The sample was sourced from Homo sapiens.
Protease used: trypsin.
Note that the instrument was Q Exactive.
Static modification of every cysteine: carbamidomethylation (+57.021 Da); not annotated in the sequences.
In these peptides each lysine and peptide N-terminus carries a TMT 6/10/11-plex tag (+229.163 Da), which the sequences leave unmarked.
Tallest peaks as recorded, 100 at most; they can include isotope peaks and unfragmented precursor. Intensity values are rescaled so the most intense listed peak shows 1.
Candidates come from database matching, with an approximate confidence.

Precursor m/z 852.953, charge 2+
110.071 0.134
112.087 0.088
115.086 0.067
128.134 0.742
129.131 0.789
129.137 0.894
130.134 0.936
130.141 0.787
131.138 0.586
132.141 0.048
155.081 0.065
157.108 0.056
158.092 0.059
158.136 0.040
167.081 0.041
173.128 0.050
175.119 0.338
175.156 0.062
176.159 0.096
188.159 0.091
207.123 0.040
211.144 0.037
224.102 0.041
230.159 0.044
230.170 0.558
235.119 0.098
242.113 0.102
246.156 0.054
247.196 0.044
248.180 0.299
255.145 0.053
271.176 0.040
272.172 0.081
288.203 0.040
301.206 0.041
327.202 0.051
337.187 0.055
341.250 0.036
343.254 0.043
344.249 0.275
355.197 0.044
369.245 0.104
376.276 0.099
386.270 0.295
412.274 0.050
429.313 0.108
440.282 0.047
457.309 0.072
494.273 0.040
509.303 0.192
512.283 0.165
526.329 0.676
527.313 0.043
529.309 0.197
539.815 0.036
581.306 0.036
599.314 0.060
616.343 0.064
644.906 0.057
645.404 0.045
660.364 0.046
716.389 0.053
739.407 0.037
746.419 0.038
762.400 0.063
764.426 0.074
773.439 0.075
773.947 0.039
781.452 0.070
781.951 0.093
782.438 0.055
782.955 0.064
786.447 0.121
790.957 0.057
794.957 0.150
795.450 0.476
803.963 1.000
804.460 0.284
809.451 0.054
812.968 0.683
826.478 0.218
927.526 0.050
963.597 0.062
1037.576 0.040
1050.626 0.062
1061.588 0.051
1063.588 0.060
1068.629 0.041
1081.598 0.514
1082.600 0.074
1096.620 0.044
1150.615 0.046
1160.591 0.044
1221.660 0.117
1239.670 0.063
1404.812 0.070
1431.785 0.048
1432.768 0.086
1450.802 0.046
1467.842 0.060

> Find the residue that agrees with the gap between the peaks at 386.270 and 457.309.
The spacing comes out at 71.039. That corresponds to alanine (A), residue mass 71.037.

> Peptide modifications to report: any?
Yes. Modification(s): phosphorylation on S3.

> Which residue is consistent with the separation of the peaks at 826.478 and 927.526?
Gap 101.048: threonine (T), residue mass 101.048.

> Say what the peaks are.
m/z 112.09: immonium R-NH3
m/z 128.13: reporter ion
m/z 129.13: reporter ion
m/z 129.14: reporter ion
m/z 130.13: reporter ion
m/z 130.14: reporter ion
m/z 131.14: reporter ion
m/z 132.14: reporter ion M+1
m/z 155.08: int. PG
m/z 157.11: y_1-H2O
m/z 158.09: y_1-NH3
m/z 175.12: y_1
m/z 211.14: int. PL
m/z 224.10: int. SPG-H2O
m/z 230.17: whole tag
m/z 242.11: int. SPG
m/z 271.18: y_2-NH3
m/z 288.20: y_2
m/z 355.20: int. LSPG
m/z 386.27: b_1
m/z 429.31: a_2
m/z 440.28: b_2-NH3
m/z 457.31: b_2
m/z 512.28: y_5-NH3
m/z 526.33: b_3-H3PO4
m/z 529.31: y_5
m/z 539.82: b_9-H3PO4^2+
m/z 599.31: y_6-NH3
m/z 616.34: y_6
m/z 660.36: b_12-H3PO4^2+
m/z 781.45: b_6-H3PO4
m/z 803.96: parent-H3PO4^2+
m/z 804.46: parent-H3PO4^2+ M+1
m/z 809.45: y_8-NH3
m/z 826.48: y_8
m/z 927.53: y_9
m/z 1063.59: y_11-H2O
m/z 1081.60: y_11
m/z 1082.60: y_11 M+1
m/z 1150.62: y_12-H3PO4
m/z 1221.66: y_13-H3PO4

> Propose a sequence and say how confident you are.
- RAS[+79.9663]PGTPLSPGSLR (0.99)

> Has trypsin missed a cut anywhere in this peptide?
No cut occurred after R1, so the count is 1.

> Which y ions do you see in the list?
y1, y2, y5, y6, y8, y9 and y11.